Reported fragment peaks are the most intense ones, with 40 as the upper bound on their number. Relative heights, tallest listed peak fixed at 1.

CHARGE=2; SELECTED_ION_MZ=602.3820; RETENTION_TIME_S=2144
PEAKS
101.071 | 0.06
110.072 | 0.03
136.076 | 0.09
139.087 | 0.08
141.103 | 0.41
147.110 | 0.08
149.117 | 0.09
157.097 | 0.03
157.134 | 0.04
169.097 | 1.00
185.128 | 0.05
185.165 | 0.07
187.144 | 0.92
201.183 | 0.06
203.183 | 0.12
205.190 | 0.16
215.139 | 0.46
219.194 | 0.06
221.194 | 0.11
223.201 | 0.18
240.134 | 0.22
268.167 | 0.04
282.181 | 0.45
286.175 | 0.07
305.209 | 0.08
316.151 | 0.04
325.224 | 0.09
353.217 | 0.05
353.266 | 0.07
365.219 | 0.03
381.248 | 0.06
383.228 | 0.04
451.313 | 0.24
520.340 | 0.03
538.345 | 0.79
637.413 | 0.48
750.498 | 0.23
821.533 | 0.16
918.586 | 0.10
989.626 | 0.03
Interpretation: TIAPALVSK[iTRAQ8plex]
Confidence in the match: 0.99
Runners-up: none found
PTMs: an iTRAQ 8-plex tag on K9
Theoretical neutral mass: 1202.7541 Da
Precursor mass error: -3.9 ppm
Backbone bonds with an ion: 7 of 8
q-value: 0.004
Labelled peaks: AP-CO internal (141.10); IA-CO internal (157.13); AP internal (169.10); IA internal (185.13); a_2 (187.14); b_2 (215.14); APA internal (240.13); b_3-H2O (268.17); IAP internal (282.18); b_3 (286.18); intact tag (305.21); IAPA internal (353.22); b_4-H2O (365.22); PALV internal (381.25); b_4 (383.23); y_1 (451.31); y_2-H2O (520.34); y_2 (538.35); y_3 (637.41); y_4 (750.50); y_5 (821.53); y_6 (918.59); y_7 (989.63)

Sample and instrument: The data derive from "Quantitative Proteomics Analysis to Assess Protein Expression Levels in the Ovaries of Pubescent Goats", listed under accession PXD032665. Organism(s): Capra hircus. Conditions of this sample: strain: Anhui white goat; material: ovary; itraq mix: prepubertal and pubertal ovaries. enzyme=trypsin. What were the spectra measured on? Q Exactive HF.